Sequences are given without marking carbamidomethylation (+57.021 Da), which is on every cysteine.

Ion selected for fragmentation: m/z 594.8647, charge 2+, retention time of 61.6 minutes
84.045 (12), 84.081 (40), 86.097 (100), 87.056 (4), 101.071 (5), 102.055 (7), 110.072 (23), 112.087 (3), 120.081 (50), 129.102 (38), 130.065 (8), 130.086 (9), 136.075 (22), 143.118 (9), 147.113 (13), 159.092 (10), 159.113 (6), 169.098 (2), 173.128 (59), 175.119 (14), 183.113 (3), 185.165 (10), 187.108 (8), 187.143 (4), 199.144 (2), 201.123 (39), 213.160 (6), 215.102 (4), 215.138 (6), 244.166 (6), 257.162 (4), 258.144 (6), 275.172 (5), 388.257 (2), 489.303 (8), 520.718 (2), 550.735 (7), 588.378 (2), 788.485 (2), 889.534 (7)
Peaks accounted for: 84.045 [Imm-Q-NH3], 84.081 [Imm-K-NH3], 86.097 [Imm-L/I], 101.071 [Imm-Q], 129.102 [y1-H2O+], 130.086 [y1-NH3+], 147.113 [y1+], 173.128 [a2+], 183.113 [b2-H2O+], 185.165 [internal-LV-CO], 187.143 [internal-TL-CO], 201.123 [b2+], 213.160 [internal-LV], 215.138 [internal-TL], 257.162 [y2-H2O+], 258.144 [y2-NH3+], 275.172 [y2+], 388.257 [y3+], 489.303 [y4+], 788.485 [y7+], 889.534 [y8+]
Possible sequences: {"SLVTSLVTLQK": "99%"}
PTMs: none; Molecular formula: C53H97N13O17; Monoisotopic mass: 1187.7125 Da; Error: +1.9 ppm; Explained intensity: 67%; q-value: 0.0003; Stretches of unproven order: S1-L2, S5-V7

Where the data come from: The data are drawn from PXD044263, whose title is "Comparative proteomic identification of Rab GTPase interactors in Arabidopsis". Organism: Arabidopsis thaliana. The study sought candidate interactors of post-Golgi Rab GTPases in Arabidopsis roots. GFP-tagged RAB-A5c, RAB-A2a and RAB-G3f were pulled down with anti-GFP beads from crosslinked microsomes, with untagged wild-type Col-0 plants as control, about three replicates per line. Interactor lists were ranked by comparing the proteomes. Conditions of this sample: strain: Col-0; material: roots; treatment: naphthyl acetic acid; dose: 5 µM; time: 3 days after treatment (17 days growth); medium: 0.3x Murashige and Skoog, 1% sucrose, liquid; extract: anti-GFP co-immunoprecipitation of crosslinked microsomes. Digestion of the proteins employed trypsin. MS instrument: Q Exactive.